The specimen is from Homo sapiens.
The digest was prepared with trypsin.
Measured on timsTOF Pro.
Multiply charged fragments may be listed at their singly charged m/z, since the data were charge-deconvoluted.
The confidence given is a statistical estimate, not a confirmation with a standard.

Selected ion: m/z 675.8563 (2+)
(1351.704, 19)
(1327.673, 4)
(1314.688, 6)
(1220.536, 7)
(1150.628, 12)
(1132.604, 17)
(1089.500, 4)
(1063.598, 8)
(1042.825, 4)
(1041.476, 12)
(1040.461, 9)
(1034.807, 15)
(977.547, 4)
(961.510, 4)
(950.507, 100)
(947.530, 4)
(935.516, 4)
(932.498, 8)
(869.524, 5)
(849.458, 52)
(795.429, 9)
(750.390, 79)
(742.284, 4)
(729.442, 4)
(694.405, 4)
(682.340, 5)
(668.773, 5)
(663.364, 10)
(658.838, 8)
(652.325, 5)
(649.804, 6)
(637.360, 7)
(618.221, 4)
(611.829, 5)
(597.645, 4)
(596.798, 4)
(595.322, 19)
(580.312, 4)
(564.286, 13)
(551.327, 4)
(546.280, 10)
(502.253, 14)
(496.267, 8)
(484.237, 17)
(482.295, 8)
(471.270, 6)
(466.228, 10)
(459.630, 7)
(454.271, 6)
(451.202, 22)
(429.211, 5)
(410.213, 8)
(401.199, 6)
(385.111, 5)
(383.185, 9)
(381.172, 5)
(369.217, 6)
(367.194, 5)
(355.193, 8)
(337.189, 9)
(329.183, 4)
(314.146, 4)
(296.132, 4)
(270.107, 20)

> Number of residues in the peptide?
13 amino acid residues.

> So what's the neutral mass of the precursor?
Neutral mass: 1349.698 Da; formula: (m/z − 1.00728) × 2.

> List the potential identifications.
EASITVSVLHGTH (confidence 0.99)

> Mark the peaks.
950.507 [y9], 750.390 [y7], 849.458 [y8], 451.202 [y4], 270.107 [b3-H2O], 1132.604 [y11-H2O], 484.237 [b5-H2O], 502.253 [b5], 564.286 [y5], 1150.628 [y11], 546.280 [y5-H2O], 663.364 [y6], 383.185 [b4-H2O], 1063.598 [y10], 932.498 [y9-H2O], 401.199 [b4], 296.132 [y3-H2O], 314.146 [y3]

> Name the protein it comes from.
Basement membrane-specific heparan sulfate proteoglycan core protein (HSPG2, P98160), residues 2127 to 2139.

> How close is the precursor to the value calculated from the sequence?
We calculate m/z 675.8542, so the error is +3.0 ppm.

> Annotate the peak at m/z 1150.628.
The ion y11 gives the peak at m/z 1150.628; it corresponds to the last 11 residues (SITVSVLHGTH), charge 1+.

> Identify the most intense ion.
The annotation at m/z 950.507 is y9, which stands for the last 9 residues (TVSVLHGTH), charge 1+.